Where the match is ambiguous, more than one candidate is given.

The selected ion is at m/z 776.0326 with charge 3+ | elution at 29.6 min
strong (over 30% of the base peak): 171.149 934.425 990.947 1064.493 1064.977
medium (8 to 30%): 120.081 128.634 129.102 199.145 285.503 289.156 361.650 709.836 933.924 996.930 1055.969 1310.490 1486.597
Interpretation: VVFNGNNYSEEWVQEAERR, possible, 60%
Measured neutral mass: 2325.076 Da
Identified fragments:
immonium F	120.081
a2	171.149
b2	199.145
y11++	709.836
y15++	933.924
y15++ iso1	934.425
y16++	990.947
y17-NH3++	1055.969

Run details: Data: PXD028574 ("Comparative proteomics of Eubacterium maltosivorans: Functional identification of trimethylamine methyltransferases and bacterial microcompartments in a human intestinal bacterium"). Material from Eubacterium maltosivorans was analysed. Experimental condition: material: cells; medium: basal medium with 2.5 g/L peptone and 2.5 g/L yeast extract; treatment: carnitine; dose: 20 mM; time: late exponential phase. The digestion used trypsin. Fragmentation by HCD; spectra measured on Orbitrap Exploris 480.